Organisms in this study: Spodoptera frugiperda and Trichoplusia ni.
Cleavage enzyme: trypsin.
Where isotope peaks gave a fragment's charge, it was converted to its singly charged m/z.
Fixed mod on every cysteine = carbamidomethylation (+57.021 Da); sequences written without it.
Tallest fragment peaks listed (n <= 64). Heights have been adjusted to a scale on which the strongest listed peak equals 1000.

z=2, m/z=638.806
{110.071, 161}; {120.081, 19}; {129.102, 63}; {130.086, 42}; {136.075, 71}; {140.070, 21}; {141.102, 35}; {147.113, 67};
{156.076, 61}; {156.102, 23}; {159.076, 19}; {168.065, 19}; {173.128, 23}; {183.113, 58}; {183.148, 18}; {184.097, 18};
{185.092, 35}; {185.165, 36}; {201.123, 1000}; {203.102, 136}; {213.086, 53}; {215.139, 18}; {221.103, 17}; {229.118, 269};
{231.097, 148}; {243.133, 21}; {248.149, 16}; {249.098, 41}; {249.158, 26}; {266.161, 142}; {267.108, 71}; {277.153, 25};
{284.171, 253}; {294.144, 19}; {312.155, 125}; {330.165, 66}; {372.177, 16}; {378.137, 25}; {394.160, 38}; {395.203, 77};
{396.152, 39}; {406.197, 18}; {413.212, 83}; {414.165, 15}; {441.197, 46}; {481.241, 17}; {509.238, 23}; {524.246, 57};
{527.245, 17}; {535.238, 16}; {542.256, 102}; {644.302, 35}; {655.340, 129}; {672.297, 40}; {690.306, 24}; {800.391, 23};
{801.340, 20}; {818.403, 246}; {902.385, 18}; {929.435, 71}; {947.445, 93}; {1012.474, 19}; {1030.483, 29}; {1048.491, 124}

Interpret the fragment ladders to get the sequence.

Precursor m/z = 638.806, charge = 2+, neutral mass = 1275.597 Da.

y ions read from the C-terminal end; the starting point is water plus a proton (19.018):
y1 147.113: +128.095 = K
y2 284.171: +137.058 = H
y3 413.212: +129.041 = E
y4 542.256: +129.044 = E
y5 655.340: +113.084 = L/I
y6 818.403: +163.063 = Y
y7 947.445: +129.042 = E
y8 1048.491: +101.046 = T
Remaining mass between the last y ion and MH+: 228.11 = possibly D + L/I, or E + V (order not shown)

b ions, from the N-terminus, starting at a proton (1.007):
b2 229.118: +228.111 = possibly D + L/I, or E + V, or M + P (order not shown)
b3 330.165: +101.047 = T

Combined: [gap 228.111]TEYLEEHK. These steps give only the mass of each gap. Read L as L or I.

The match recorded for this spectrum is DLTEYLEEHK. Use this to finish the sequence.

228.111: DL, 228.111 by calculation
Its calculated mass is 1275.598 Da, and the precursor gives 1275.597.

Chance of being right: 0.99
Fragment annotation:
m/z 147.113: y1 +K
m/z 284.171: y2 +H
m/z 413.212: y3 +E
m/z 542.256: y4 +E
m/z 655.340: y5 +L
m/z 818.403: y6 +Y
m/z 947.445: y7 +E
m/z 1048.491: y8 +T
m/z 229.118: b2 +DL
m/z 330.165: b3 +T
m/z 129.102: y1-H2O
m/z 130.086: y1-NH3
m/z 266.161: y2-H2O
m/z 395.203: y3-H2O
m/z 524.246: y4-H2O
m/z 800.391: y6-H2O
m/z 929.435: y7-H2O
m/z 1030.483: y8-H2O
m/z 312.155: b3-H2O
m/z 441.197: b4-H2O
m/z 201.123: a2
m/z 203.102: internal-TE-CO
m/z 213.086: internal-TE-H2O
m/z 215.139: internal-LT
m/z 231.097: internal-TE
m/z 243.133: internal-LE
m/z 249.098: internal-EH-H2O
m/z 249.158: internal-YL-CO
m/z 267.108: internal-EH
m/z 277.153: internal-YL
m/z 372.177: internal-LEE
m/z 378.137: internal-EEH-H2O
m/z 394.160: internal-TEY
m/z 396.152: internal-EEH
m/z 406.197: internal-EYL
m/z 509.238: internal-LEEH
m/z 535.238: internal-EYLE
m/z 110.071: imm. H
m/z 136.075: imm. Y